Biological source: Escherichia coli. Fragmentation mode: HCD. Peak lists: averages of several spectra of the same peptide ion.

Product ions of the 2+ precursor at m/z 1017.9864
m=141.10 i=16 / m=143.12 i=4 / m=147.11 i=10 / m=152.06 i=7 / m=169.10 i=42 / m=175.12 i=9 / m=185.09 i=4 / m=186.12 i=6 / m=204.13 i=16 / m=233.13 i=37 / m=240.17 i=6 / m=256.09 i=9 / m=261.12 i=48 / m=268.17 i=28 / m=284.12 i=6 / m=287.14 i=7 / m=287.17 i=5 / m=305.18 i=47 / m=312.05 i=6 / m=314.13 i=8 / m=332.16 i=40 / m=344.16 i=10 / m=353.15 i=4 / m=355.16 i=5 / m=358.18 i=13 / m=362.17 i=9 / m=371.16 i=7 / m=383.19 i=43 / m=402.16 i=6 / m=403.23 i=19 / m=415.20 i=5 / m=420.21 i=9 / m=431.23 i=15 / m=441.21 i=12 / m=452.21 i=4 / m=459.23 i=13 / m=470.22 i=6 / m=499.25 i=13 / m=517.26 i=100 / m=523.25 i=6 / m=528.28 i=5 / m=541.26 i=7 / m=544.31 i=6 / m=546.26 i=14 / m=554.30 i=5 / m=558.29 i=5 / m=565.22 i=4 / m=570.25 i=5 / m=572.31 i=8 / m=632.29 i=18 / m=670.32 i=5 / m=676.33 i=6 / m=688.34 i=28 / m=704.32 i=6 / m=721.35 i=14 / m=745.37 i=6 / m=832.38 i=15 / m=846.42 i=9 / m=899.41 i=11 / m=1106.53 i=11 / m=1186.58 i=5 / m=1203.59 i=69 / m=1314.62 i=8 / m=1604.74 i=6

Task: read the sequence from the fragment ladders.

The uncharged mass of the precursor at m/z 1017.9864 (2+) is 2033.958 Da.

Beginning at water plus a proton (19.018), read the y ions from the C-terminus:
y1 147.11: +128.09 = K
y2 204.13: +57.02 = G
y3 305.18: +101.05 = T
y4 420.21: +115.03 = D
y5 517.26: +97.05 = P
y6 632.29: +115.03 = D
y7 745.37: +113.08 = L/I
y8 846.42: +101.05 = T
y10 1106.53: +260.11 = a gap that fits L/I + M(+15.99), or P + Y (order open)
y11 1203.59: +97.06 = P
y ion 1604.74: +401.15 = a gap of unknown composition
Step from the final y ion to the whole peptide (MH+): 430.23 = a gap of unknown composition

b series, N-terminal end first, starting from the mass of a proton (1.007):
b2 261.12: +260.11 = a gap that fits L/I + M(+15.99), or P + Y (order open)
b3 332.16: +71.04 = A
b4 431.23: +99.07 = V
b5 546.26: +115.03 = D
b7 704.32: +158.06 = a gap that fits A + S, or G + T (order open)
b8 832.38: +128.06 = Q

These steps get as far as <260.11>AVD<158.06>QP<260.11>TLDPDTGK, leaving the gaps open. L is written for L/I.

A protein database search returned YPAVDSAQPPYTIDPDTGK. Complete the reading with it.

The gap of 260.11 is YP, calculated 260.116.
The gap of 158.06 is SA, calculated 158.069.
The gap of 260.11 is PY, calculated 260.116.
The whole peptide comes to 2033.958 Da, against 2033.958 measured.

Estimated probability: 99%
Peak annotations:
  141.10 internal PA-CO
  147.11 y1
  169.10 internal PA
  186.12 y2-H2O
  204.13 y2
  233.13 a2
  261.12 b2
  268.17 internal PAV
  287.14 internal SAQ
  287.17 y3-H2O
  305.18 y3
  314.13 internal PDT
  332.16 b3
  344.16 internal PYT-H2O
  358.18 internal PPY
  362.17 internal PYT
  371.16 internal PDTG
  383.19 internal PAVD
  402.16 internal DSAQ
  403.23 a4
  420.21 y4
  431.23 b4
  459.23 internal PPYT
  470.22 internal PAVDS
  499.25 y5-H2O
  517.26 y5
  541.26 internal PAVDSA
  546.26 b5
  572.31 internal PPYTI
  632.29 y6
  676.33 a7
  704.32 b7
  745.37 y7
  832.38 b8
  846.42 y8
  1106.53 y10
  1203.59 y11
  1314.62 y12-NH3
  1604.74 y15